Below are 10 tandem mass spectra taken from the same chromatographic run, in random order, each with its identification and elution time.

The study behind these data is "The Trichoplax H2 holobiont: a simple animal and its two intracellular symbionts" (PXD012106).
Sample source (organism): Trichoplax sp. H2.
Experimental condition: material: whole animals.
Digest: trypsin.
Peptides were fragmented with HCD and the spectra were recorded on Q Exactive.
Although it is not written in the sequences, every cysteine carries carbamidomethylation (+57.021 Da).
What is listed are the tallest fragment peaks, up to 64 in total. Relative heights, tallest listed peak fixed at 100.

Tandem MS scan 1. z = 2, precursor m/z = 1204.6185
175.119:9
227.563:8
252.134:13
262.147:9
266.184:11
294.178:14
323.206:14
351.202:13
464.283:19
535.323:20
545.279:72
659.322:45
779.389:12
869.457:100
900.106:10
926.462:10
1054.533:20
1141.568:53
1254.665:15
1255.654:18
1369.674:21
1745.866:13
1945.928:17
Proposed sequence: GPPVLAEDFLDISGQPINPWSR
Assignment confidence: 0.99
Runners-up: none
Interpreted peaks: y1 at 175.119, b3 at 252.134, y2 at 262.147, int. PPV at 294.178, a4 at 323.206, b4 at 351.202, b5 at 464.283, b6 at 535.323, y4 at 545.279, y5 at 659.322, b8 at 779.389, y7 at 869.457, b9 at 926.462, y9 at 1054.533, y10 at 1141.568, y11 at 1254.665, y12 at 1369.674
Eluted at 398.9 min

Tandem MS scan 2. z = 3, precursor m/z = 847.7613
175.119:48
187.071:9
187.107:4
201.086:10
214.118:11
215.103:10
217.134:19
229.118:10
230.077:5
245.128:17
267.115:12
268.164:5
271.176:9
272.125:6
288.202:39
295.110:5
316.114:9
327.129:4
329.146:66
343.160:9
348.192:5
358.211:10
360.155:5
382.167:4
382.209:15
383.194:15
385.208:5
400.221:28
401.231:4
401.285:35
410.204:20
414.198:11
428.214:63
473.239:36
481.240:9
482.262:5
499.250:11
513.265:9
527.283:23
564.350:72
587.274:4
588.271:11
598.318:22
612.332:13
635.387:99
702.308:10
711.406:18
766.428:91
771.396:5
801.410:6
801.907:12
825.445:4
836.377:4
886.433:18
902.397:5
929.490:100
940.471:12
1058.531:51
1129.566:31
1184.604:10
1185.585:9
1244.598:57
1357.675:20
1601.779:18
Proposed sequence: GGVDVVALNDPFLDAEYMAYLLR
Assignment confidence: 0.99
Runners-up: none
Interpreted peaks: y1 at 175.119, int. DA at 187.071, int. VD-CO at 187.107, int. AE at 201.086, b3 at 214.118, int. VD at 215.103, int. PF-CO at 217.134, int. LD at 229.118, int. ND at 230.077, int. PF at 245.128, int. YM-CO at 267.115, y2-NH3 at 271.176, int. GVD at 272.125, y2 at 288.202, int. YM at 295.110, int. DAE at 316.114, int. NDP at 327.129, b4 at 329.146, int. LND at 343.160, int. AYL at 348.192, int. PFL at 358.211, int. DPF at 360.155, int. DVVA at 385.208, a5 at 400.221, y3 at 401.285, b5-H2O at 410.204, int. ALND at 414.198, b5 at 428.214, int. DPFL at 473.239, b6 at 527.283, y4 at 564.350, b7 at 598.318, y5 at 635.387, b8 at 711.406, y6 at 766.428, y13++ at 801.410, b9 at 825.445, y7 at 929.490, b10 at 940.471, y8 at 1058.531, y9 at 1129.566, b12 at 1184.604, y10 at 1244.598, y11 at 1357.675
Eluted at 419.2 min

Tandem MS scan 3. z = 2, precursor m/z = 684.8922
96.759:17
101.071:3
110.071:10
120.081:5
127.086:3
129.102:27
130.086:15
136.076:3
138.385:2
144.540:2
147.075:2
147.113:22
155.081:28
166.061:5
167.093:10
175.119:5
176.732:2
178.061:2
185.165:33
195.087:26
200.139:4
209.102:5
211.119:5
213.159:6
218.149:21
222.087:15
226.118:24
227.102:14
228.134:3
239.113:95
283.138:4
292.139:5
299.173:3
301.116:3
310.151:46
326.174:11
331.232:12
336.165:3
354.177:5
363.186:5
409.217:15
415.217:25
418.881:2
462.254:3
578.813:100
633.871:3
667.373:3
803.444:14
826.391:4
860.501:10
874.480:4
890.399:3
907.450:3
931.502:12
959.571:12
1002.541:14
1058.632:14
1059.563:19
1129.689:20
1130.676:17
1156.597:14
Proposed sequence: LVPGAGATEIELAK
Assignment confidence: 0.99
Runners-up: none
Interpreted peaks: y1-H2O at 129.102, y1-NH3 at 130.086, y1 at 147.113, a2 at 185.165, y2-H2O at 200.139, b2 at 213.159, y2 at 218.149, int. PGA at 226.118, int. PGAG at 283.138, y3 at 331.232, int. PGAGA at 354.177, int. ATEI at 415.217, y12++ at 578.813, b8 at 667.373, y7 at 803.444, y8 at 874.480, y9 at 931.502, y10 at 1002.541, y11 at 1059.563
Eluted at 185.1 min

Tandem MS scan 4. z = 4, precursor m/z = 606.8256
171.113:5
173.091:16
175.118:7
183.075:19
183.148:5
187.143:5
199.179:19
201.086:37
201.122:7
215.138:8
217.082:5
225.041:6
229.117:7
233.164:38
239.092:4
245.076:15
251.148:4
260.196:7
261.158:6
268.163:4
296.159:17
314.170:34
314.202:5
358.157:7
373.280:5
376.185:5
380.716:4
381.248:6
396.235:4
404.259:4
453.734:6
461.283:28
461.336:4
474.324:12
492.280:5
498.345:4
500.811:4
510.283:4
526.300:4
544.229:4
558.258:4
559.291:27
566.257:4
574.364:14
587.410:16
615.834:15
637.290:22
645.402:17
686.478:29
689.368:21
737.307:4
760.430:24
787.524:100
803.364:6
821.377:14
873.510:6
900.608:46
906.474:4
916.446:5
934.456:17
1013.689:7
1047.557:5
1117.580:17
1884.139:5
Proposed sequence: VAEEHAPSIIFIDEIDAIGTKR
Assignment confidence: 0.99
Runners-up: none
Interpreted peaks: b2 at 171.113, y1 at 175.118, y6-H2O++ at 314.202, int. IDE at 358.157, int. FID at 376.185, y7++ at 380.716, y3 at 404.259, y4 at 461.283, y10++ at 559.291, b5 at 566.257, y5 at 574.364, y11++ at 615.834, b6 at 637.290, y6 at 645.402, y12++ at 689.368, y7 at 760.430, b8-H2O at 803.364, b8 at 821.377, y8 at 873.510, b9-H2O at 916.446, b9 at 934.456, y10 at 1117.580
Eluted at 391.1 min

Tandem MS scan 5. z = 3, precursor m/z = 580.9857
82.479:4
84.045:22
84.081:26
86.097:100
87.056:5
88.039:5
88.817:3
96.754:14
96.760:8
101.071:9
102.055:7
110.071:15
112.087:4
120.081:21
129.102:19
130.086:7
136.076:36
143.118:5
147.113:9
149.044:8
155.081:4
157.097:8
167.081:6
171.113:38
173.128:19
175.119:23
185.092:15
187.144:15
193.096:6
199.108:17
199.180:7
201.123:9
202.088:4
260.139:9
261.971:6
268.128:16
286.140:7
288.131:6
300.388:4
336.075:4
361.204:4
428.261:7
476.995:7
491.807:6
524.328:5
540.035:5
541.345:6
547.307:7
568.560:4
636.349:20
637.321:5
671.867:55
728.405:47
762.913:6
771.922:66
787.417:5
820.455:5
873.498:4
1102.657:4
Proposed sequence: TPSLACEVTLQPIRR
Assignment confidence: 0.99
Runners-up: none
Interpreted peaks: imm(E-H2O) at 84.045, imm(L/I) at 86.097, imm(Q) at 101.071, imm(E) at 102.055, imm(R-NH3) at 112.087, int. PS-CO at 157.097, int. PS-H2O at 167.081, a2 at 171.113, int. SL-CO at 173.128, y1 at 175.119, int. PS at 185.092, b2 at 199.108, int. SL at 201.123, b3-H2O at 268.128, b3 at 286.140, y8++ at 491.807, y4-NH3 at 524.328, y10++ at 636.349, y11++ at 671.867, y12++ at 728.405, y13-H2O++ at 762.913, y13++ at 771.922, y14++ at 820.455
Eluted at 178.8 min

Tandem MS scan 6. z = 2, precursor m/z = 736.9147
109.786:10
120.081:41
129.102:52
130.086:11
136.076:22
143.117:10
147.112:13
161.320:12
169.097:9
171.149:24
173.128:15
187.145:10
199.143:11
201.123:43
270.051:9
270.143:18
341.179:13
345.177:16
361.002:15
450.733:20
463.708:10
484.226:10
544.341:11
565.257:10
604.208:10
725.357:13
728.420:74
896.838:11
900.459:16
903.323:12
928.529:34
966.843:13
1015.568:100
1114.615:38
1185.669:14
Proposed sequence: LSSAVSSLPELLEK
Assignment confidence: 0.99
Runners-up: none
Interpreted peaks: y1-H2O at 129.102, y1-NH3 at 130.086, y1 at 147.112, a2 at 173.128, b2 at 201.123, b3-H2O at 270.143, b4-H2O at 341.179, int. SSAV at 345.177, y6 at 728.420, y8 at 928.529, y9 at 1015.568, y10 at 1114.615, y11 at 1185.669
Eluted at 253.5 min

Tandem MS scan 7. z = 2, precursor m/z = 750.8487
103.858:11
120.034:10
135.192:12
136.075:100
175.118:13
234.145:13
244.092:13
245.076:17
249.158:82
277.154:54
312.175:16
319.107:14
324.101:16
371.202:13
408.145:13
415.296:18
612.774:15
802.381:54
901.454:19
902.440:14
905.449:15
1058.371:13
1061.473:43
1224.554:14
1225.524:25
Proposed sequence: LYYCVSCAIHSK
Assignment confidence: 0.99
Runners-up: none
Interpreted peaks: imm(Y) at 136.075, y2 at 234.145, a2 at 249.158, b2 at 277.154, int. SCA at 319.107, int. YC at 324.101, y3 at 371.202, y10++ at 612.774, y7 at 802.381, y8 at 901.454, y9 at 1061.473, y10 at 1224.554
Eluted at 122.5 min

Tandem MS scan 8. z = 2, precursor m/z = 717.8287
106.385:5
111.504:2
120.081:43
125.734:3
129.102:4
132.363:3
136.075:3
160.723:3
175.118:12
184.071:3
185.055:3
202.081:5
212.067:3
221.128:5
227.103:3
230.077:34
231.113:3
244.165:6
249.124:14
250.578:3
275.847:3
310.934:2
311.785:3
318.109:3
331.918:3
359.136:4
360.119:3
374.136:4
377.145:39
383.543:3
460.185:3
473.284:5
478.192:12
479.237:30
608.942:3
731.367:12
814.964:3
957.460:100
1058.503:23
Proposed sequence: NDFTPEEEAQVR
Assignment confidence: 0.99
Runners-up: none
Interpreted peaks: imm(F) at 120.081, y1 at 175.118, a2 at 202.081, b2-H2O at 212.067, int. FT-CO at 221.128, int. PE at 227.103, b2 at 230.077, int. FT-H2O at 231.113, int. FT at 249.124, b3-H2O at 359.136, b3-NH3 at 360.119, b3 at 377.145, b4-H2O at 460.185, y4 at 473.284, b4 at 478.192, y8++ at 479.237, y6 at 731.367, y8 at 957.460, y9 at 1058.503
Eluted at 115.8 min

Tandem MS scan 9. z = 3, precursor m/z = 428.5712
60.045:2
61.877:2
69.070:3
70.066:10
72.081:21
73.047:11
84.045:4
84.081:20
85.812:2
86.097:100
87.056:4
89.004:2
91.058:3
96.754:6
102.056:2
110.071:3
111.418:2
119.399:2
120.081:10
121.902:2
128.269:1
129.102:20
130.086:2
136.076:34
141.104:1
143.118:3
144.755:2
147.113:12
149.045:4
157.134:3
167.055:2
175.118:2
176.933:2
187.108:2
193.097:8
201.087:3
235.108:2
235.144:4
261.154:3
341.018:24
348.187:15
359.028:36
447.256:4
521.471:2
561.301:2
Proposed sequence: KFLDGIYVSNK
Assignment confidence: 0.99
Runners-up: none
Interpreted peaks: imm(S) at 60.045, imm(V) at 72.081, imm(K-NH3) at 84.081, imm(L/I) at 86.097, imm(N) at 87.056, imm(F) at 120.081, y1-H2O at 129.102, y1-NH3 at 130.086, imm(Y) at 136.076, y1 at 147.113, int. VS at 187.108, y2 at 261.154, y3 at 348.187, y4 at 447.256, b5 at 561.301
Eluted at 147.9 min

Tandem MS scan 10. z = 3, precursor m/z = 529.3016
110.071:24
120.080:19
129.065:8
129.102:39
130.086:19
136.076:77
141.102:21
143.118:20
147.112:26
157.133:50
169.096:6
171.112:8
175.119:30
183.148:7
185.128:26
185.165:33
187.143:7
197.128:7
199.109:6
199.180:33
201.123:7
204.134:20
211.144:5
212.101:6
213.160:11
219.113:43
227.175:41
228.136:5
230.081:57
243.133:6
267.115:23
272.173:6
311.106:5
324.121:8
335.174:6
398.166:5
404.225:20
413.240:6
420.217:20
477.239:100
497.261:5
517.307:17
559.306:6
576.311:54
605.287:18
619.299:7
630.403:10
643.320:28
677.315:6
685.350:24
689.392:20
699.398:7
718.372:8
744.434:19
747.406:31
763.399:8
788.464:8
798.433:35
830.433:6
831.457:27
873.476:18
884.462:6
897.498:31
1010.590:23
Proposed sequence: KGEIQEIVLVGGSTR
Assignment confidence: 0.99
Runners-up: none
Interpreted peaks: b2-NH3 at 169.096, y1 at 175.119, y4 at 420.217, y5 at 477.239, y6 at 576.311, b6 at 685.350, y7 at 689.392, y8 at 788.464, b7 at 798.433, b8 at 897.498, b9 at 1010.590
Eluted at 167.2 min